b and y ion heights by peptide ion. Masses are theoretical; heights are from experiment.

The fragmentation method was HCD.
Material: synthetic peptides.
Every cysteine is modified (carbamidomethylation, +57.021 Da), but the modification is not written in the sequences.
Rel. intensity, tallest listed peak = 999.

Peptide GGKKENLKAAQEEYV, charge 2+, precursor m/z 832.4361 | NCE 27
118.086	23	y1
243.145	37	b3
281.150	138	y2
371.240	50	b4
410.192	23	y3
500.283	70	b5
539.235	37	y4
563.322	59	b11++
614.326	41	b6
627.844	153	b12++
667.293	27	y5
692.365	675	b13++
711.367	46	y12++
727.410	123	b7
773.897	999	b14++
775.415	23	y13++
809.368	29	y7
855.505	124	b8
926.542	112	b9
937.463	61	y8
997.579	93	b10
1050.547	25	y9
1125.637	80	b11
1164.589	40	y10
1254.680	56	b12
1293.632	55	y11
1383.723	58	b13
1421.727	45	y12

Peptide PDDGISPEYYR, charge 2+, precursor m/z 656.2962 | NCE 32
175.119	81	y1
213.087	216	b2
328.114	250	b3
338.182	39	y2
364.174	15	y5++
385.135	368	b4
407.690	4	y6++
498.219	72	b5
501.246	108	y3
585.251	42	b6
630.288	28	y4
727.341	528	y5
811.347	8	b8
814.373	999	y6
927.457	111	y7
974.410	2	b9
984.479	304	y8
1099.505	322	y9
1214.532	355	y10

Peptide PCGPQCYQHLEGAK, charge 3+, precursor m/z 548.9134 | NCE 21
147.113	156	y1
258.091	289	b2
275.171	126	y3
564.721	140	b9++
621.263	72	b10++
654.357	250	y6
665.814	99	y11++
685.784	133	b11++
694.325	999	y12++
749.814	229	b13++
774.340	516	y13++
782.416	95	y7

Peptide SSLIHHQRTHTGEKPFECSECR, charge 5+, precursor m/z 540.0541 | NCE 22
175.071	999	b2
288.155	203	b3
335.150	446	y2
500.547	395	y12+++
551.224	362	y4
599.315	393	b10++
662.670	214	b17+++
699.792	304	y11++
711.255	267	y5
720.322	227	y17+++

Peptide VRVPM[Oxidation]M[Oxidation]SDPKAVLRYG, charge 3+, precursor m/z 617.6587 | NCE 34
226.653	12	b4++
239.103	24	y2
256.177	44	b2
300.170	41	b5++
355.245	54	b3
373.688	9	b6++
395.204	16	y3
403.748	166	y7++
452.274	999	y8++
474.717	22	b8++
508.288	118	y4
599.333	44	b5
607.356	194	y5
622.810	13	b11++
678.393	857	y6
748.865	15	y13++
806.488	175	y7
903.541	139	y8
948.428	269	b8
1018.568	15	y9

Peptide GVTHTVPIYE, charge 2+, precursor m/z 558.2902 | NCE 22
148.060	426	y1
157.097	4	b2
311.124	999	y2
346.690	100	b7++
395.204	15	b4
403.232	63	b8++
424.208	13	y3
484.764	246	b9++
496.251	42	b5
521.261	257	y4
595.320	382	b6
620.329	4	y5
692.373	28	b7
805.457	851	b8
959.483	6	y8
968.520	288	b9

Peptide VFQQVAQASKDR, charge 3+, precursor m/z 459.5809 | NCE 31
175.119	285	y1
247.144	225	b2
253.140	25	y4++
288.659	52	y5++
290.146	88	y2
352.688	72	y6++
375.203	53	b3
388.206	383	y7++
418.241	99	y3
437.741	269	y8++
501.770	276	y9++
503.261	73	b4
505.273	400	y4
565.799	210	y10++
576.310	765	y5
602.330	23	b5
639.333	260	y11++
673.367	6	b6
704.369	470	y6
775.406	999	y7
874.474	531	y8
1002.533	223	y9

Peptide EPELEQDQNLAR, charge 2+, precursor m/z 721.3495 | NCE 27
175.119	169	y1
227.103	53	b2
246.156	344	y2
356.145	53	b3
359.240	142	y3
422.717	43	y7++
469.229	55	b4
473.283	230	y4
487.239	30	y8++
543.781	95	y9++
598.272	40	b5
601.342	280	y5
608.302	27	y10++
656.828	195	y11++
716.369	585	y6
726.330	14	b6
841.357	12	b7
844.427	999	y7
969.416	4	b8
973.470	847	y8
1083.459	4	b9
1086.554	200	y9
1215.596	99	y10

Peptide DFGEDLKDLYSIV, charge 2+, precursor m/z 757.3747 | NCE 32
118.086	182	y1
231.170	999	y2
263.103	492	b2
318.202	103	y3
320.124	200	b3
449.167	155	b4
564.194	131	b5
677.278	331	b6
837.472	126	y7
920.400	475	b8
950.556	120	y8
1033.484	540	b9
1196.547	192	b10
1251.647	94	y11
1283.579	262	b11

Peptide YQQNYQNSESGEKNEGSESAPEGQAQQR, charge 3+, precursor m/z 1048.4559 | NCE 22
175.119	35	y1
292.129	275	b2
303.178	32	y2
420.188	99	b3
431.236	51	y3
457.228	198	y8++
492.746	47	y9++
502.273	66	y4
534.231	68	b4
630.332	24	y5
672.811	12	y13++
687.353	97	y6
697.294	115	b5
737.332	17	y14++
794.353	21	y15++
816.396	28	y7
825.353	62	b6
858.401	77	y16++
900.377	104	b15++
913.449	999	y8
922.922	28	y17++
928.888	37	b16++
939.396	47	b7
951.433	220	y18++
972.404	30	b17++
984.486	136	y9
994.949	140	y19++
1026.427	21	b8
1036.925	53	b18++
1059.470	64	y20++
1071.518	145	y10
1080.441	87	b19++
1102.986	137	y21++
1115.960	324	b20++
1155.470	30	b9
1160.008	176	y22++
1200.560	33	y11
1224.037	179	y23++
1229.007	45	b22++
1242.502	26	b10
1287.592	33	y12
1305.569	135	y24++
1344.614	78	y13
1357.066	13	b25++
1362.590	198	y25++
1426.619	229	y26++
1428.566	24	b12
1473.656	22	y14
1670.704	19	b14

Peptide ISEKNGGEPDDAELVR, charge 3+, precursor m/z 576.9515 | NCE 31
175.119	145	y1
201.123	117	b2
274.187	80	y2
315.166	7	b6++
330.166	5	b3
343.677	6	b7++
387.271	205	y3
408.198	29	b8++
457.733	999	y8++
516.314	293	y4
572.304	33	b5
587.351	385	y5
629.325	10	b6
686.347	59	b7
700.344	121	y13++
764.866	85	y14++
808.382	339	y15++
815.389	295	b8
817.405	580	y7
914.458	775	y8
1043.500	32	y9
1100.522	33	y10
1142.496	10	b11
1157.543	90	y11
1271.586	92	y12

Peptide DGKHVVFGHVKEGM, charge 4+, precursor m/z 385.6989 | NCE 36
150.058	999	y1
173.056	81	b2
207.080	268	y2
219.608	396	b4++
269.143	108	b5++
282.147	17	y5++
301.151	119	b3
302.150	21	y8+++
318.677	88	b6++
326.503	46	b9+++
335.173	17	y9+++
336.122	66	y3
350.676	714	y6++
368.195	26	y10+++
379.187	474	y7++
392.211	47	b7++
413.882	262	y11+++
420.722	70	b8++
438.210	609	b4
445.239	28	b12+++
452.721	663	y8++
456.580	43	y12+++
464.217	643	y4
475.587	162	y13+++
489.251	174	b9++
502.255	294	y9++
537.278	428	b5
538.785	32	b10++
551.789	78	y10++
563.286	439	y5
620.319	113	y11++
636.346	86	b6
700.345	90	y6
757.366	173	y7
840.436	33	b8
904.435	99	y8
1003.503	29	y9

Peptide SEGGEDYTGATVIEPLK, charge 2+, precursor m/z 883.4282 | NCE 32
147.113	244	y1
217.082	382	b2
260.197	78	y2
274.103	144	b3
331.125	62	b4
357.250	999	y3
460.167	55	b5
486.292	349	y4
575.194	69	b6
599.376	247	y5
698.445	174	y6
799.492	363	y7
870.529	118	y8
927.551	648	y9
1028.599	724	y10
1191.662	274	y11
1306.689	295	y12
1435.731	65	y13
1549.774	94	y15

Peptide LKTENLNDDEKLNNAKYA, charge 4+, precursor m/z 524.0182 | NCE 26
242.186	128	b2
253.118	206	y2
293.663	80	b5++
350.205	94	b6++
381.213	118	y3
407.227	106	b7++
452.250	94	y4
461.261	135	y8++
465.556	82	y12+++
472.277	94	b4
503.251	84	y13+++
525.783	245	y9++
566.293	110	y5
583.296	400	y10++
586.320	478	b5
640.810	999	y11++
660.660	156	y17+++
680.336	126	y6
697.831	985	y12++
699.404	213	b6
764.386	50	b13++
811.394	51	y14++